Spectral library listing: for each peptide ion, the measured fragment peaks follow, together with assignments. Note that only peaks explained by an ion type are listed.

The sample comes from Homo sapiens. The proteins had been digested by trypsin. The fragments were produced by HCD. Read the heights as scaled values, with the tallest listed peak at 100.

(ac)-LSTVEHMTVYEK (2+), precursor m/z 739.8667
110.07(30.6) "imm H"
128.11(47.1) "a1"
129.10(64.0) "y1-H2O"
130.09(39.5) "y1-NH3"
136.08(100.0) "imm Y"
147.11(70.5) "y1"
156.10(50.8) "b1"
258.15(48.1) "y2-H2O"
276.16(40.7) "y2"
326.17(97.7) "b3-H2O"
425.24(48.9) "b4-H2O"
439.22(61.6) "y3"
538.29(26.8) "y4"
618.80(30.6) "y10++"
639.34(45.5) "y5"
662.32(64.6) "y11++"
709.36(52.3) "b6"
731.36(32.4) "p-NH3++"
770.38(49.2) "y6"
840.40(41.6) "b7"
907.44(73.7) "y7"
923.43(31.9) "b8-H2O"
941.45(31.9) "b8"
1022.50(51.4) "b9-H2O"
1036.48(83.0) "y8"
1040.52(25.9) "b9"
1135.56(37.4) "y9"
ID confidence: high

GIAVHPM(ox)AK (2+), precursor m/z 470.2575
110.07(46.2) "imm H"
129.10(26.5) "y1-H2O"
130.09(11.8) "y1-NH3"
143.12(100.0) "a2"
147.11(18.7) "y1"
171.11(44.3) "b2"
223.11(18.8) "y4-NH3++"
235.12(9.1) "internal HP"
242.15(39.2) "b3"
245.10(6.0) "internal PM(ox)"
300.15(14.7) "y5++"
308.17(10.2) "internal AVH"
349.69(6.0) "y6++"
365.19(7.1) "y3"
385.21(18.3) "y7++"
398.24(24.2) "y4-CH4SO"
450.28(4.6) "a5"
462.24(66.9) "y4"
478.28(7.8) "b5"
535.30(8.1) "y5-CH4SO"
599.30(25.1) "y5"
634.37(5.3) "y6-CH4SO"
698.37(10.1) "y6"
705.41(20.3) "y7-CH4SO"
769.40(32.5) "y7"
ID confidence: high

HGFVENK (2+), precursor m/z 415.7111
147.11(53.3) "y1"
167.09(17.3) "a2"
195.09(100.0) "b2"
205.10(15.4) "internal GF"
229.12(6.3) "internal VE"
244.13(33.0) "y2-NH3"
261.16(81.0) "y2"
304.16(15.9) "internal GFV"
324.15(40.6) "b3-H2O"
342.16(81.1) "b3"
372.19(16.1) "y3-H2O"
390.19(15.2) "y3"
406.70(8.2) "p-H2O++"
407.20(25.5) "p-NH3++"
413.23(25.2) "a4"
441.22(75.8) "b4"
489.27(8.3) "y4"
542.27(17.6) "a5"
552.25(14.6) "b5-H2O"
570.27(82.9) "b5"
636.33(23.3) "y5"
667.28(6.8) "b6-NH3"
676.33(5.6) "y6-NH3"
684.30(26.3) "b6"
693.36(83.0) "y6"
ID confidence: high

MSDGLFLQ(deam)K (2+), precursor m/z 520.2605
120.08(9.8) "imm F"
129.10(11.1) "y1-H2O"
130.09(4.7) "y1-NH3"
147.11(10.8) "y1"
191.09(37.5) "a2"
219.08(18.6) "b2"
258.14(14.8) "y2-H2O"
260.09(6.1) "internal SDG"
276.16(11.6) "y2"
286.14(9.3) "internal DGL"
318.18(6.8) "internal GLF"
373.17(6.2) "internal SDGL"
389.24(18.4) "y3"
433.21(9.9) "internal DGLF"
536.31(21.6) "y4"
706.42(28.3) "y6"
821.44(47.4) "y7"
890.46(8.0) "y8-H2O"
908.48(100.0) "y8"
ID confidence: high